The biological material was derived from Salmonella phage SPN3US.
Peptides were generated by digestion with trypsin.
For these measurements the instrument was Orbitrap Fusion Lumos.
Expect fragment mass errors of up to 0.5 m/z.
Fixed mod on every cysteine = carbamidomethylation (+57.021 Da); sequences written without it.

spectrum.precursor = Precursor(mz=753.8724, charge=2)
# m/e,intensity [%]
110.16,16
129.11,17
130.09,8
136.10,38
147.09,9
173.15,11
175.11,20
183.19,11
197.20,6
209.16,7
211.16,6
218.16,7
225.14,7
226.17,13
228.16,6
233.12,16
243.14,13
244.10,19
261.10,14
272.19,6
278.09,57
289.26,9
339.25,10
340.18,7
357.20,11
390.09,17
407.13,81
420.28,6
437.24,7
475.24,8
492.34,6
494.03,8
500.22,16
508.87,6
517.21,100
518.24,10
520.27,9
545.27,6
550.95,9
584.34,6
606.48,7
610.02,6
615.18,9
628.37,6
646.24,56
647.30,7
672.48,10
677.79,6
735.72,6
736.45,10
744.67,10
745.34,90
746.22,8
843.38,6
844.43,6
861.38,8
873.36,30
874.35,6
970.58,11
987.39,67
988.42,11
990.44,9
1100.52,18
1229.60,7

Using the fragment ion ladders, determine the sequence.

Precursor record: m/z 753.8724 | charge 2+ | neutral mass 1505.730 Da.

Starting from water plus a proton (19.018), the y series reads from the C-terminus:
y1 175.11: +156.09 = R
y2 289.26: +114.15 = N
y3 420.28: +131.02 = M
y4 517.21: +96.93 = P
y5 646.24: +129.03 = E
y6 745.34: +99.10 = V
y7 873.36: +128.02 = K/Q
y8 987.39: +114.03 = N
y9 1100.52: +113.13 = L/I
y10 1229.60: +129.08 = E
What is left from the last y ion to MH+: 277.14 = tentatively N + Y, order unknown

b series, reading in from the N-terminus, initial value a proton (1.007):
b2 278.09: +277.08 = tentatively N + Y, order unknown
b3 407.13: +129.04 = E
b4 520.27: +113.14 = L/I
b ion 861.38: +341.11 = an unresolved gap
b ion 990.44: +129.06 = E

These singly charged ions give only part of the sequence: [277.08]ELN(K/Q)VEPMNR. L is written for L/I.

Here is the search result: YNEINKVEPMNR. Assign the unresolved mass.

277.08: YN, 277.106 by calculation
Peptide mass: 1505.730 Da (calculated).

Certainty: firm
Peak labels: y1 175.11, y2 289.26, y3 420.28, y4 517.21, y5 646.24, y6 745.34, y7 873.36, y7^2 437.24, y8 987.39, y9 1100.52, y9^2 550.95, y10 1229.60, y10^2 615.18, y11^2 672.48, b2 278.09, b3 407.13, b4 520.27, b7 861.38, b8 990.44, y2-17 272.19, y4-17 500.22, y5-18 628.37, b2-17 261.10, b3-17 390.09, b7-18 843.38, b7-17 844.43, a4 492.34, parent-18^2 744.67, y4 13C 518.24, y5 13C 647.30, y6 13C 746.22, y7 13C 874.35, y8 13C 988.42